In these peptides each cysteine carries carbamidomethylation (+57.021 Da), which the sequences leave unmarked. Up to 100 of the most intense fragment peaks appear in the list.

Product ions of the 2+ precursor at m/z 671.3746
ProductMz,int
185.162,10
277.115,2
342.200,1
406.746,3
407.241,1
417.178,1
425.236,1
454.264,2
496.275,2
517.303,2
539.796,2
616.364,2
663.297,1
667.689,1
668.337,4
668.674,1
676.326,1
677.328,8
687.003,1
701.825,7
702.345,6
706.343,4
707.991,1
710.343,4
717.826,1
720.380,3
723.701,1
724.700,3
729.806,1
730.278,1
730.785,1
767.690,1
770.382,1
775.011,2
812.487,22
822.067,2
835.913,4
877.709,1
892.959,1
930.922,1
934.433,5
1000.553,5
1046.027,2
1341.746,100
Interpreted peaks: 517.30 (y5), 616.36 (y6 +V), 812.49 (y8 +PV), 406.75 (y8^2+), 1000.55 (y10 +GM), 342.20 (b3 +VIE), 185.16 (a2), 1341.75 (precursor)
Top candidate: VIEGMPVVEAIGK [probable]
Chemical formula: C60H104N14O18S | Calculated monoisotopic mass: 1340.7374 Da | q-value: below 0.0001 | Observed mass: 1340.735 Da

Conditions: Organism(s): Cuniculiplasma divulgatum. Conditions of this sample: strain: S5 (JCM 30642T); material: cells; medium: modified DSMZ medium 88. Enzyme used for proteolysis: trypsin.